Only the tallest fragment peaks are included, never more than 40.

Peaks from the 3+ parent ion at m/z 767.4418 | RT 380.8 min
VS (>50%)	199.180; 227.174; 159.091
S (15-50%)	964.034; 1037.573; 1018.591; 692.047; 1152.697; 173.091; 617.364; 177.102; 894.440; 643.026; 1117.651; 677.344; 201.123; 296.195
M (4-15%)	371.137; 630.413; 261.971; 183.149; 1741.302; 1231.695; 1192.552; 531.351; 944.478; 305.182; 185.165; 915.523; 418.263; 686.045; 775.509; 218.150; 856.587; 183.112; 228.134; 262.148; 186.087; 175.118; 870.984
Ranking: {"IIFPTQKDEDKELIVIIGTK": "highly likely"}
PTMs: none; Monoisotopic mass: 2299.3039 Da; Backbone bonds with an ion: 8 of 19; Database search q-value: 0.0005; Protein: K Homology domain-containing protein (TRIADDRAFT_26766, B3S083); Protein positions: 736-755
Fragment assignments: a2 = 199.180; y4-NH3++ = 201.123; b2 = 227.174; y3 = 305.182; y4 = 418.263; y5 = 531.351; y6 = 630.413; y17+++ = 643.026; y18+++ = 692.047; y8 = 856.587; y16++ = 915.523; y17++ = 964.034; y18++ = 1037.573

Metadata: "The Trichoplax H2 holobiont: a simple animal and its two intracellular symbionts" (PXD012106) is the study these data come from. The sample comes from Trichoplax sp. H2. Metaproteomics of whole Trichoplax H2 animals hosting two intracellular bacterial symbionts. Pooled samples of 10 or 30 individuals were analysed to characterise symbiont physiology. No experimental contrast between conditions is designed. Peptides were produced with trypsin as the protease. The mass spectrometer used was Q Exactive, with HCD as the fragmentation method.